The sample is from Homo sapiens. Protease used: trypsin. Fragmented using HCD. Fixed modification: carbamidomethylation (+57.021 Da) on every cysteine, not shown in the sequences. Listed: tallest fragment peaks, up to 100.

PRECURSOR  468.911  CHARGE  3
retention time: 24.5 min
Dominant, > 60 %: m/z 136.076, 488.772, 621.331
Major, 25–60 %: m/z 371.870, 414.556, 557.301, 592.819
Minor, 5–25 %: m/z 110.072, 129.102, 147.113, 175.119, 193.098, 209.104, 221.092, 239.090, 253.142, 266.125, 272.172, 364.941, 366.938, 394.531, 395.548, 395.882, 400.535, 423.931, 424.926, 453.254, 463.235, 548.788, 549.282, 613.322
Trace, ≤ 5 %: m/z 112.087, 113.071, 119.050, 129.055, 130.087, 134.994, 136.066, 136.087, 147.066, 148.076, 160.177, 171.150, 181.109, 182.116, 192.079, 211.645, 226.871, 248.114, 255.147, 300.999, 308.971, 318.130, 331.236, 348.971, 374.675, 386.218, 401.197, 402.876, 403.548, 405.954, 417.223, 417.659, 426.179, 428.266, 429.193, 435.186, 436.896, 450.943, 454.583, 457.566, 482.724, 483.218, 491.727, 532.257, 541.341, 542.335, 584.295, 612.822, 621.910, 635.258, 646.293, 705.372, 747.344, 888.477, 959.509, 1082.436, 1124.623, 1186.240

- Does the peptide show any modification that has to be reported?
  No reportable modification.

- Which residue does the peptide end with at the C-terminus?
  Arginine, R.

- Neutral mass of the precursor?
  1403.711 Da, which is the difference m/z − 1.00728 multiplied by 3.

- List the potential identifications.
  YGAHASLRYNPR
Match confidence: 0.99
Close rivals: none found

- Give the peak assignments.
  621.33 [y11++], 136.08 [imm. Y], 488.77 [y8++], 371.87 [y9+++], 557.30 [y9++], 592.82 [y10++], 414.56 [y11+++], 463.24 [parent-NH3+++], 221.09 [b2], 110.07 [imm. H], 453.25 [y7++], 395.88 [y10+++ isotope], 395.55 [y10+++], 175.12 [y1], 209.10 [int AH], 548.79 [y9-NH3++], 549.28 [y4], 266.13 [int GAH], 193.10 [a2], 272.17 [y2], 888.48 [y7-NH3], 401.20 [a4], 959.51 [y8-NH3], 612.82 [y11-NH3++], 429.19 [b4], 705.37 [y5], 386.22 [y3], 181.11 [int AH-CO], 255.15 [y2-NH3], 112.09 [imm. R-NH3], 532.26 [y4-NH3], 428.27 [int ASLR]